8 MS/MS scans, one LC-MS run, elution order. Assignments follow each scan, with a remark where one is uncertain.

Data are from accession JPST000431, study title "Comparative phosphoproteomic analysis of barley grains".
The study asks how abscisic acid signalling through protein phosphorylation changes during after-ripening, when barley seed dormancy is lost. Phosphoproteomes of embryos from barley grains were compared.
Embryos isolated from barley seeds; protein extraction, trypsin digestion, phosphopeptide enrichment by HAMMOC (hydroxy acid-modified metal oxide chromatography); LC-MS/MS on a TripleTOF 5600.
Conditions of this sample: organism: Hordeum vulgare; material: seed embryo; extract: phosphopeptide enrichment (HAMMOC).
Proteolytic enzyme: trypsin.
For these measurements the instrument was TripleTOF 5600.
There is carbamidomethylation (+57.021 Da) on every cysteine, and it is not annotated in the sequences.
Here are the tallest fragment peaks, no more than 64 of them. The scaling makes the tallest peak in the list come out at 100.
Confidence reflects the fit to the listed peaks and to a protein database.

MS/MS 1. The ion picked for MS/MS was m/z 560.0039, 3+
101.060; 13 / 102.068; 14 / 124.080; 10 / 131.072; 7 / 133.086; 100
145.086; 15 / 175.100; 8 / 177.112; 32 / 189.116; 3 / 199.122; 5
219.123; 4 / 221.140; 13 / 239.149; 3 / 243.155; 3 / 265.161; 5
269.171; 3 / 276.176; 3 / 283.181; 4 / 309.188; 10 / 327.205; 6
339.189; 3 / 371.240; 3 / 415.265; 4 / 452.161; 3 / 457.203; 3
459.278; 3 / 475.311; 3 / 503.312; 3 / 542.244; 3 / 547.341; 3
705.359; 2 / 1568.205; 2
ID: no confident match

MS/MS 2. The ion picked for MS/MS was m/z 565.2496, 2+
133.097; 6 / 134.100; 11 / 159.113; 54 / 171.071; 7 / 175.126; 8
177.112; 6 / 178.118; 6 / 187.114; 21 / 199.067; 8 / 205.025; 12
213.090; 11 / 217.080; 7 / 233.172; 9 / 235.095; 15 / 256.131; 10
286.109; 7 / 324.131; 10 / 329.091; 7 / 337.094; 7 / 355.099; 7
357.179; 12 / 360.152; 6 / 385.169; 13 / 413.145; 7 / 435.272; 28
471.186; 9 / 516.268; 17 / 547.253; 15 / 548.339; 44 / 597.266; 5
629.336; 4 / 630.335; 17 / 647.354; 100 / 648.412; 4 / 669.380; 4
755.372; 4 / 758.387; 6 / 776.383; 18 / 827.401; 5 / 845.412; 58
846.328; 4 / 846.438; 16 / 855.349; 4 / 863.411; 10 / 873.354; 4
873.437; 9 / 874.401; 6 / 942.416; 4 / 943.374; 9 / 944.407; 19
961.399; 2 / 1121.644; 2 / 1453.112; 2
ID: SVS[Phospho]EPDFIR, 55%; or S[Phospho]VSEPDFIR, 40%
The peaks do not settle the modification site.
Peak labels under the best match: 647.354 y5; 845.412 y7-H3PO4; 159.113 a2; 435.272 y3; 776.383 y6; 630.335 y5-NH3; 516.268 precursor-H3PO4^2+; 385.169 b4-H3PO4; 256.131 b3-H3PO4; 943.374 y7; 360.152 internal PDF; 758.387 y6-H2O; 629.336 y5-H2O

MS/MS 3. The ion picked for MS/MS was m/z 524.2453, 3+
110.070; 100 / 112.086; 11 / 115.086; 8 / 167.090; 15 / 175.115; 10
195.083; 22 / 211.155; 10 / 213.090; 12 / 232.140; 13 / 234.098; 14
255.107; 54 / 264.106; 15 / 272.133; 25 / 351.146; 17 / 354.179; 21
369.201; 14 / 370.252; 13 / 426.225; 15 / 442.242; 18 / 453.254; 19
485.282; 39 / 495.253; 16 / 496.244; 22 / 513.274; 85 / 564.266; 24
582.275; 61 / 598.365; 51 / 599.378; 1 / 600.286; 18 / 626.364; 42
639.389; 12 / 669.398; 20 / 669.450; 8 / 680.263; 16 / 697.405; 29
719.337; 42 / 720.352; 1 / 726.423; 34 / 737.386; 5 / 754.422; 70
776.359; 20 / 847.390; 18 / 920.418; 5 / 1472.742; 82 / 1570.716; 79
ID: DRVAALAGHSS[Phospho]GHGR, 80%; or DRVAALAGHS[Phospho]SGHGR, 15%
The peaks do not settle the modification site.
Peak labels under the best match: 110.070 H immonium; 513.274 b5; 754.422 b8; 582.275 y6-H3PO4; 255.107 b2-NH3; 598.365 a6; 719.337 y7-H3PO4; 626.364 b6; 485.282 a5; 726.423 a8; 697.405 b7; 272.133 b2; 496.244 b5-NH3; 354.179 b3-NH3; 776.359 y8-H3PO4; 442.242 b4; 847.390 y9-H3PO4; 680.263 y6; 426.225 y4; 369.201 y3; 232.140 y2; 112.086 R-NH3 immonium; 737.386 b8-NH3

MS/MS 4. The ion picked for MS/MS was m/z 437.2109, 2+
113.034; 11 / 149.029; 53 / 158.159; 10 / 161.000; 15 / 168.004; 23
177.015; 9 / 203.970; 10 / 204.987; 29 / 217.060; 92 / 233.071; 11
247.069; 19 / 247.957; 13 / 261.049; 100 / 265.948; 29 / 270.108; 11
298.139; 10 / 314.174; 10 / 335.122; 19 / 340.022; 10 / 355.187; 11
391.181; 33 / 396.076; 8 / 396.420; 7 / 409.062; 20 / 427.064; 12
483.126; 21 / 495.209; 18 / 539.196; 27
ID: unidentified

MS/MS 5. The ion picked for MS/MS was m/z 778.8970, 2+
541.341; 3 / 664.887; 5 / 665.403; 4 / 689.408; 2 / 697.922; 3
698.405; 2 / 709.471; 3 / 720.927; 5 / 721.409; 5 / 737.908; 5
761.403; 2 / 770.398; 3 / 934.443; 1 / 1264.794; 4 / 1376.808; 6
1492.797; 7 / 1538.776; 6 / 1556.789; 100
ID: unknown

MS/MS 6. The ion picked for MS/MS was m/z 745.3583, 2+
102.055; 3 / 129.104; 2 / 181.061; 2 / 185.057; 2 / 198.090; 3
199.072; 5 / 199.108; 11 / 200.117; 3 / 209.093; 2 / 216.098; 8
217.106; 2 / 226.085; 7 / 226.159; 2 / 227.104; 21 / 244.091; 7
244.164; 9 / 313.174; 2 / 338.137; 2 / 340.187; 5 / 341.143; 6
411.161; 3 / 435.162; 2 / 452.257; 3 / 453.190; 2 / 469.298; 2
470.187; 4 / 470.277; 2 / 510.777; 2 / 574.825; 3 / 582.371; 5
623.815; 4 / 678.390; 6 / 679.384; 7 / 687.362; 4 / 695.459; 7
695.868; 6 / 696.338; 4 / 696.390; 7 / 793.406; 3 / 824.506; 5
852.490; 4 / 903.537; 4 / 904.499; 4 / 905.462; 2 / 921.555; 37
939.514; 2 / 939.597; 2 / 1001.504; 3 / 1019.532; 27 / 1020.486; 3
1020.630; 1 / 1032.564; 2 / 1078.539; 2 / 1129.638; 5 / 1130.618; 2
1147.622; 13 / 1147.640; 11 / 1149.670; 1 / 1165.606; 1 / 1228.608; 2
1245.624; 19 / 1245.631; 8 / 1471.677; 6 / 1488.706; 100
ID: unknown

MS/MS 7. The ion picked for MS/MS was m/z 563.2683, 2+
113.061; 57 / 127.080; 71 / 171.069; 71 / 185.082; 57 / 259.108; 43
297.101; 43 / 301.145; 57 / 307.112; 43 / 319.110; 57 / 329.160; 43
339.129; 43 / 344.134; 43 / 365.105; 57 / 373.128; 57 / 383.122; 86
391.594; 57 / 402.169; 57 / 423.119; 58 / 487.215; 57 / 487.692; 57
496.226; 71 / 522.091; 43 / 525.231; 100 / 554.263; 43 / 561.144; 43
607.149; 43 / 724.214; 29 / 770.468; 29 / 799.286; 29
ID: no reliable match

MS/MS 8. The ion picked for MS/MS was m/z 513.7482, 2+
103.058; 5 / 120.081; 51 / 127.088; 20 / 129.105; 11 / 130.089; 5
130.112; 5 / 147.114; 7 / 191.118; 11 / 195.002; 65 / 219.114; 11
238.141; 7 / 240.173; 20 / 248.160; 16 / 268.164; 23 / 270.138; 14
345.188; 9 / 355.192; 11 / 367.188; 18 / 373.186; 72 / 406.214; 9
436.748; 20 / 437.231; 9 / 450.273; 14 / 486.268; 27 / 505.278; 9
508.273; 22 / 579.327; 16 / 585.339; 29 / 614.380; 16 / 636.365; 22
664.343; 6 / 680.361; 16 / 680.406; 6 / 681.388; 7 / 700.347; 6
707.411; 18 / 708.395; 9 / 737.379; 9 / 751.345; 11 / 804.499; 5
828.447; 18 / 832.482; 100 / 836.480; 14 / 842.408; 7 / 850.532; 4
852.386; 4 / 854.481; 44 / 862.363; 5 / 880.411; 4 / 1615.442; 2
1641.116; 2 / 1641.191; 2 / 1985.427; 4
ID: unknown